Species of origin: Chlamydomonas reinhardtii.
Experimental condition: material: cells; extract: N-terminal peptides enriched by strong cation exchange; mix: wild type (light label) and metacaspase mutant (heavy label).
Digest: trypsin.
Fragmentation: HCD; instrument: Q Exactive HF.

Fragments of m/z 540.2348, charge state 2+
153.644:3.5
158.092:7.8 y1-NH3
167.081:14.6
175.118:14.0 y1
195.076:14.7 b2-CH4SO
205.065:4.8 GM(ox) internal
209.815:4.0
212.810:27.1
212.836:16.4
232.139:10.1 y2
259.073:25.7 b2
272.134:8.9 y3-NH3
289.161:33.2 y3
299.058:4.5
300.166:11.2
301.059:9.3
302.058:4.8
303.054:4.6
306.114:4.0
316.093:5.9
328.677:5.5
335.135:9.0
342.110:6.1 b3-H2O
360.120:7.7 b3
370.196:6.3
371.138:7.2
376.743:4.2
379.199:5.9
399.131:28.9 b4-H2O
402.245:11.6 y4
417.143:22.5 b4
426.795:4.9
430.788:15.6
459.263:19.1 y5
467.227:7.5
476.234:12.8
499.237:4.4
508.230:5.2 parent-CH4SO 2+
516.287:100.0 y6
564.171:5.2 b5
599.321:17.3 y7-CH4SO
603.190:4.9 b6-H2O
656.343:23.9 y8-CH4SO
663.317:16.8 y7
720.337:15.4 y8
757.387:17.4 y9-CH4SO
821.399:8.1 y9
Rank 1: (pyro)-QM(ox)TGM(ox)GGLGGR, probability 99%
Calculated mass: 1078.4536 Da
Share of listed intensity explained: 69%
Backbone bonds with an ion: 9 of 10
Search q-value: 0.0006
Taxon: Chlamydomonas reinhardtii
Precursor neutral mass: 1078.455 Da